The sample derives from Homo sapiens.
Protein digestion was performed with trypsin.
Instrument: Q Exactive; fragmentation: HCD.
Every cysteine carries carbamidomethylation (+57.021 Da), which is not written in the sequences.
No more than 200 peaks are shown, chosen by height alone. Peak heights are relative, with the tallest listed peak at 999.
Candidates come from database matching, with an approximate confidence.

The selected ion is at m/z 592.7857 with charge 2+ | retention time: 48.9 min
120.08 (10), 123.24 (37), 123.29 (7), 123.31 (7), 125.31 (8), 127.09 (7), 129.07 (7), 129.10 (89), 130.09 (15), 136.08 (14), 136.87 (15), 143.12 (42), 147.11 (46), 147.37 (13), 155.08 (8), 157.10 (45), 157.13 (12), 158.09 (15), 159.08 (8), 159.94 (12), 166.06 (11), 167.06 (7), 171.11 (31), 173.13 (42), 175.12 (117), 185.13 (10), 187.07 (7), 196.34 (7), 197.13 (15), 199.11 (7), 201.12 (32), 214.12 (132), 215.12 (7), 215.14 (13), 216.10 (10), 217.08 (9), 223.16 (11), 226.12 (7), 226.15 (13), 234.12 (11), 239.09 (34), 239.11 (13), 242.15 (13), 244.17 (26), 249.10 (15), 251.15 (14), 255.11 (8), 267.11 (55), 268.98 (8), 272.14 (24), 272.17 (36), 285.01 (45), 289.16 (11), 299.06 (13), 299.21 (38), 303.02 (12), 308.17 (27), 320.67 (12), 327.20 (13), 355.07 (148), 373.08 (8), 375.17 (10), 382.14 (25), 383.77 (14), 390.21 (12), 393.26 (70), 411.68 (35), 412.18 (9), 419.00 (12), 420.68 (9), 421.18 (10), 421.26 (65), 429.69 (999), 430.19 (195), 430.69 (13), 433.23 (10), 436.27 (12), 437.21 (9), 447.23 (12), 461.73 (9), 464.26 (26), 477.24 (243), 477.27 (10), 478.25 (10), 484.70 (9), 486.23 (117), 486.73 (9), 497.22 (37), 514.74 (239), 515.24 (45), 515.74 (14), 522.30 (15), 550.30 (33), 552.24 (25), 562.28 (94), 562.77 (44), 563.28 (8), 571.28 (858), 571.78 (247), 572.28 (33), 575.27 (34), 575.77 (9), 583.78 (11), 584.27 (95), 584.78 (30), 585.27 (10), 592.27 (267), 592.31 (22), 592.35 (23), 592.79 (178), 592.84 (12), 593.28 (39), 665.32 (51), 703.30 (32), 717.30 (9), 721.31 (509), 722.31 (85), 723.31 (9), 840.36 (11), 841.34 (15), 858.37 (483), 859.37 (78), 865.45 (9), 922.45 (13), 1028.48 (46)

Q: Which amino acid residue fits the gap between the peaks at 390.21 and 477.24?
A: Peak-to-peak difference 87.03; matches serine (S), residue mass 87.03.

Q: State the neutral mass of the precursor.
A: Take the m/z, subtract 1.00728, multiply what remains by 2, and you get 1183.557 Da.

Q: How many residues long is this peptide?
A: A total of 10 residues.

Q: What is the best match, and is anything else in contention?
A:
- (+43.01)-LGIHEDSTNR (90%)

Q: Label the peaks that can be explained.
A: y7++ 429.69; y6 721.31; y7 858.37; y4 477.24; y9++ 514.74; y7++ iso1 430.19; prec++ 592.79; b2 214.12; y8++ 486.23; y1 175.12; prec-NH3++ 584.27; a1 129.10; y6 iso1 722.31; y7 iso1 859.37; int(HE) 267.11; y9 1028.48; y9++ iso1 515.24; b1 157.10; int(GI-CO) 143.12; prec++ iso1 593.28; a3 299.21; y6-H2O 703.30; int(GI) 171.11; prec-NH3++ iso1 584.78; int(GIH) 308.17; b4 464.26; int(HED) 382.14; y2-NH3 272.14; y1-NH3 158.09; int(HE-H2O) 249.10; y7-NH3 841.34; y9++ iso2 515.74; int(IH) 251.15; y7++ iso2 430.69; int(HE-CO) 239.11; b3 327.20; a4 436.27; y3 390.21; y7-H2O 840.36; prec-H2O++ 583.78; y2 289.16; int(IH-CO) 223.16; prec-NH3++ iso2 585.27; y7-NH3++ 421.18; int(TN) 216.10; y4 iso1 478.25; int(GIHE) 437.21; y8++ iso1 486.73; y7-H2O++ 420.68; y6 iso2 723.31; b2 iso1 215.12

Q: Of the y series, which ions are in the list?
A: y1, y2, y3, y4, y6, y7, y8 and y9.

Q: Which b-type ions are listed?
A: b1, b2, b3 and b4.

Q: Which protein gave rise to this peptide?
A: Heat shock protein HSP 90-beta (HSP90AB1, P08238), residues 439 to 448.